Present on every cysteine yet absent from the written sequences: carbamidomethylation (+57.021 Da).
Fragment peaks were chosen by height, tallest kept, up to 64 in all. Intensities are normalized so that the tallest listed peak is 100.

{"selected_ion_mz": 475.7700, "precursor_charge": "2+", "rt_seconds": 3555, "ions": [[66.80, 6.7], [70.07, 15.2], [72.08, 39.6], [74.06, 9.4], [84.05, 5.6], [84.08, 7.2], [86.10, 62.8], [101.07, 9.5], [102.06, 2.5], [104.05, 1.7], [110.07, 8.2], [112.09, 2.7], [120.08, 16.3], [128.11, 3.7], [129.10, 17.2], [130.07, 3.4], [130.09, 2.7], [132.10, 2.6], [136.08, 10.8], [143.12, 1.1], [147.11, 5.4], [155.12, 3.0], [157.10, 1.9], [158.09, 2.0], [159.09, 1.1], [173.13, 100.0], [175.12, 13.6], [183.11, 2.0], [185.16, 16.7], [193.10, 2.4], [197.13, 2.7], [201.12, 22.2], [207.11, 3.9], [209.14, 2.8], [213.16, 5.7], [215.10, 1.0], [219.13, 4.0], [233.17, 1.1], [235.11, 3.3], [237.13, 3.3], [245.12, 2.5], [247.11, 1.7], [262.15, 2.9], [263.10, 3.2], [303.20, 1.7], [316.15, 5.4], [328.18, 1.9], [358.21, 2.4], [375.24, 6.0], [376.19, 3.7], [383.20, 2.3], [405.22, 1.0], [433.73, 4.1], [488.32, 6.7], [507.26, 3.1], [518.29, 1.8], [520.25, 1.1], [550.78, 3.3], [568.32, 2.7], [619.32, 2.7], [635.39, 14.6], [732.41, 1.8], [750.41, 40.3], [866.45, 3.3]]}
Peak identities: y1 +R = 175.12; y2 +S = 262.15; y3 +L = 375.24; y4 +L = 488.32; y5 +F = 635.39; y6 +D = 750.41; b2 +TV = 201.12; b3 +D = 316.15; y1-NH3 = 158.09; y2-NH3 = 245.12; y3-NH3 = 358.21; y6-H2O = 732.41; b2-H2O = 183.11; a1 = 74.06; a2 = 173.13; int. VD = 215.10; int. DF-CO = 235.11; int. DF = 263.10; int. DFL = 376.19; immonium V = 72.08; immonium L/I = 86.10; immonium R-NH3 = 112.09; immonium F = 120.08
Suggested sequence: TVDFLLSR (99%)
Formula: C43H71N11O13 | Precursor mass error: +2.3 ppm | Matched intensity: 67% | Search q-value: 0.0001 | Source protein: Methyltransferase, RsmB/NOP family (MXAN_2578, Q1D976) | Taxon: Myxococcus xanthus | Order not shown by the fragments: T1-V2

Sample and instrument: The biological material was derived from Myxococcus xanthus DK 1622. Sample conditions: strain: DK1622 derivative. Protein cleavage by trypsin. Run on Q Exactive.